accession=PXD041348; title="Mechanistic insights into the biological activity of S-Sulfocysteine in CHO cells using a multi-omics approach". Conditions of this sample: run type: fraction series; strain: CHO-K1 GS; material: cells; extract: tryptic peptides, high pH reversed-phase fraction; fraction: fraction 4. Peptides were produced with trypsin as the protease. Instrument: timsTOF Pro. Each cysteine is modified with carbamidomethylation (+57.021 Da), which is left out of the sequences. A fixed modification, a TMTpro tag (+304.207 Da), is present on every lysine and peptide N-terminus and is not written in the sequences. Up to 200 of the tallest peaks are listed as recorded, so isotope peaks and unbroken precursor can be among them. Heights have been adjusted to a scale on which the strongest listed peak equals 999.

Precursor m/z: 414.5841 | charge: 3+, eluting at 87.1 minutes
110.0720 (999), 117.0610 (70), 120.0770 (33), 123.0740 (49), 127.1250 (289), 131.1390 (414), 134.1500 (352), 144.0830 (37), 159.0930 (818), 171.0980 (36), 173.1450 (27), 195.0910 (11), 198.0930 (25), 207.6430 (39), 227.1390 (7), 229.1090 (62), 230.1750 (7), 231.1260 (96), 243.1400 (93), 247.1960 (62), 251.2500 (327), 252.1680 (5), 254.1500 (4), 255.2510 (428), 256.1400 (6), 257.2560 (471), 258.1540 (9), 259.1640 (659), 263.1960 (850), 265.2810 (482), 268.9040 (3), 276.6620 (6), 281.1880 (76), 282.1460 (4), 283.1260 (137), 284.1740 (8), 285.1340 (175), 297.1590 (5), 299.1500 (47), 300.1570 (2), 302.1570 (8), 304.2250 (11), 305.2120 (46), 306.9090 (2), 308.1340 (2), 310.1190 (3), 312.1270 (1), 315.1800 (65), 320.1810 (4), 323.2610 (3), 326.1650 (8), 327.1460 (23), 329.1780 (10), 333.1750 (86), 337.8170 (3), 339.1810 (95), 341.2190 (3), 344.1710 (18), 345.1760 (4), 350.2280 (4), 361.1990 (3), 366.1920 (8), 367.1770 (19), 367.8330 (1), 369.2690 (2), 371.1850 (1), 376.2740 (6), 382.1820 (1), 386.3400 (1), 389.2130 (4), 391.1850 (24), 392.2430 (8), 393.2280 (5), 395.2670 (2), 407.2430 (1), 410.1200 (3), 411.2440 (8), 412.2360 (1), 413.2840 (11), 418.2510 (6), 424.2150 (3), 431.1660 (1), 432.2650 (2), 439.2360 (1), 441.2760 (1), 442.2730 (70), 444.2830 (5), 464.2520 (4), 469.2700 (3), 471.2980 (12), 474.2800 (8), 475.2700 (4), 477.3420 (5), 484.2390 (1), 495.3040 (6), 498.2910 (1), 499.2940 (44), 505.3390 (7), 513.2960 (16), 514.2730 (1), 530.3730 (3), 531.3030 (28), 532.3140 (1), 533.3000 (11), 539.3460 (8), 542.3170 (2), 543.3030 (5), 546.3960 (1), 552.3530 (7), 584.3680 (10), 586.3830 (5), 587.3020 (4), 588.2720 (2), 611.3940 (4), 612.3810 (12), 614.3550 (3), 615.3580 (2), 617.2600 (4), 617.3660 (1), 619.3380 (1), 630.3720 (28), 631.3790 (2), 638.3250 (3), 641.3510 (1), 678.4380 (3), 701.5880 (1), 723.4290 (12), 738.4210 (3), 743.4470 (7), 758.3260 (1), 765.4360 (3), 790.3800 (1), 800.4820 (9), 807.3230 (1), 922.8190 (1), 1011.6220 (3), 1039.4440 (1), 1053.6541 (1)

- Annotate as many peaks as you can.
  361.20: y2
474.28: y3
531.30: y4
630.37: y5
800.48: y7
442.27: b1
499.29: b2
612.38: b3
441.28: b6^2+
344.17: y2-NH3
513.30: y4-H2O
514.27: y4-NH3
471.30: a2
110.07: Imm-H
159.09: Imm-W
305.21: tag ion
127.13: reporter
131.14: reporter
134.15: reporter
345.18: y2-NH3 isotope
631.38: y5 isotope

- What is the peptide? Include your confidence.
  HGLVGLWR
Conf.: firm, 98%
Close rivals: nothing close

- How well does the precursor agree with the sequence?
  Computed m/z 414.5861, giving -4.9 ppm error.

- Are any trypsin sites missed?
  No site was missed.

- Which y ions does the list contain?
  y2, y3, y4, y5 and y7.

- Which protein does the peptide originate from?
  Solute carrier family 25 member 35 (Slc25a35, G3GY50), residues 160 to 167.